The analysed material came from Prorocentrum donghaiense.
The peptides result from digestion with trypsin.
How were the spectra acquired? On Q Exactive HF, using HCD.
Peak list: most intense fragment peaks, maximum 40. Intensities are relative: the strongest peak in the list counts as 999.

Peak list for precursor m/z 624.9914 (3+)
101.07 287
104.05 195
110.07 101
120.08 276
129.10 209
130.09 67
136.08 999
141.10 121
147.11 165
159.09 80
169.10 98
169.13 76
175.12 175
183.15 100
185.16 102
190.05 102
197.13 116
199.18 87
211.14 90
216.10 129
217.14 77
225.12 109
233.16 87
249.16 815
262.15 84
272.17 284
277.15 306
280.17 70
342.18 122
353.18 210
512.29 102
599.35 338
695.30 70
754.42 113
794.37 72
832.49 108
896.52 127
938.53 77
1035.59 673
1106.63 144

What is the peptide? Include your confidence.
YLMGSSQAPALELHLSR
How sure: 99%
Next best: none in contention

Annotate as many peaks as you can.
imm. Q at 101.07, imm. M at 104.05, imm. H at 110.07, imm. Y at 136.08, AP-CO internal at 141.10, AP internal at 169.10, y1 at 175.12, SQ internal at 216.10, a2 at 249.16, y2 at 262.15, b2 at 277.15, y4 at 512.29, y6 at 754.42, y8 at 938.53, y9 at 1035.59, y10 at 1106.63